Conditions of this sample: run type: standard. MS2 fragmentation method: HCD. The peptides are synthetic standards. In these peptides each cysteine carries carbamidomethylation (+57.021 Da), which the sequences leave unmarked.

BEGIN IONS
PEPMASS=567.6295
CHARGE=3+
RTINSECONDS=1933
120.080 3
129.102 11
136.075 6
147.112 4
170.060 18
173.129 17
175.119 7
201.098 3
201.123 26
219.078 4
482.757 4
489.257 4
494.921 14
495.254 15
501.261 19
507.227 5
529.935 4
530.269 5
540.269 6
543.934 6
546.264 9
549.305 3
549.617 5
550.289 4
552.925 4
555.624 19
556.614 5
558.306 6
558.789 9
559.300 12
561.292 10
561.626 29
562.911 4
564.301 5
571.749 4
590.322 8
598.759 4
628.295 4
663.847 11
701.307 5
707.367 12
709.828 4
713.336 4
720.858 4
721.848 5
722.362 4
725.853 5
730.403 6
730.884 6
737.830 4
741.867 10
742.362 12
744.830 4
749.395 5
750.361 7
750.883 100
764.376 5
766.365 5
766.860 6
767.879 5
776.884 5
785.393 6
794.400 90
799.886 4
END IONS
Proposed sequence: ISSSFTTHIFNKYR, probability 0.99
Modified residues: none
Elemental formula: C78H117N21O22
Monoisotopic mass: 1699.8682 Da
Error: -0.9 ppm
Matched intensity: 51%
Residues the ladder does not order: T6-Y13
Explained peaks: 120.080 = imm. F, 136.075 = imm. Y, 173.129 = a2, 175.119 = y1, 201.123 = b2, 529.935 = y13^3, 530.269 = y13^3+i, 561.626 = prec-H2O^3, 590.322 = y9^2, 663.847 = y10^2, 707.367 = y11^2, 742.362 = y12-NH3^2, 750.883 = y12^2, 785.393 = y13-H2O^2, 794.400 = y13^2